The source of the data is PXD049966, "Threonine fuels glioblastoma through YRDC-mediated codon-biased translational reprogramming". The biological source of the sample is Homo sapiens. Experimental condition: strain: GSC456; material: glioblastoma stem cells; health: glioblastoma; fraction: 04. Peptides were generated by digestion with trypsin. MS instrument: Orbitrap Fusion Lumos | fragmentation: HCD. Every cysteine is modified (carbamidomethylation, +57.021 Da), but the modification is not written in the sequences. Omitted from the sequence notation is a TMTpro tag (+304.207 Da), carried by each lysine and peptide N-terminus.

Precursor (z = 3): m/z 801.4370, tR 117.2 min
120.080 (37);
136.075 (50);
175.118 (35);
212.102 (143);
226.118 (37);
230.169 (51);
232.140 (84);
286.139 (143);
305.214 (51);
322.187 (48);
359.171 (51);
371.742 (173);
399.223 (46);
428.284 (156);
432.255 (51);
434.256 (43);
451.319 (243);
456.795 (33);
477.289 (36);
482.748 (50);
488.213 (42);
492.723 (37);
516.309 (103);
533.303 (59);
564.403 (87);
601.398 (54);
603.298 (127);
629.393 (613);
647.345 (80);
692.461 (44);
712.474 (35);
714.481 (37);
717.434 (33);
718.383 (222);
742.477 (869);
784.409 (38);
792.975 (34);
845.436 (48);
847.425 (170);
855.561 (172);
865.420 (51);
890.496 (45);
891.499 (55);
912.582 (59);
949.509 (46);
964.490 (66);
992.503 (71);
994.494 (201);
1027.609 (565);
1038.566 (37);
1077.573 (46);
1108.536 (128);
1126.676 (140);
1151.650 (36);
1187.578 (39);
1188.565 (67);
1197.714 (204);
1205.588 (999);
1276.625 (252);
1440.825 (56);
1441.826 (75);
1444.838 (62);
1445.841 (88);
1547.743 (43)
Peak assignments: 175.118 y(1), 232.140 y(2), 432.255 y(4), 533.303 y(5), 647.345 y(6), 718.383 y(7), 847.425 y(8), 994.494 y(9), 1108.536 y(10), 1205.588 y(11), 603.298 y(11)^2, 1276.625 y(12), 1547.743 y(15), 516.309 b(3), 629.393 b(4), 742.477 b(5), 855.561 b(6), 912.582 b(7), 1027.609 b(8), 1126.676 b(9), 1197.714 b(10), 1187.578 y(11)-18, 1188.565 y(11)-17, 992.503 y(20)-17^2, 601.398 a(4), 714.481 a(5), 212.102 PN internal, 286.139 LGD internal, 359.171 PNF internal, 399.223 LLGD internal, 488.213 PNFE internal, 120.080 imm(F), 305.214 whole tag
Possible identities:
1. PGGLLLGDVAPNFEANTTVGR (99%)
Modified residues: only the fixed ones
Formula: C100[13C]7H173N27[15N]2O33
Monoisotopic mass: 2401.2926 Da
Mass error: -1.4 ppm
Cleavages seen: 17 of 20
Protein: Peroxiredoxin-6 (PRDX6, P30041)
Location: 2-22
Species: Homo sapiens
Neutral mass: 2401.289 Da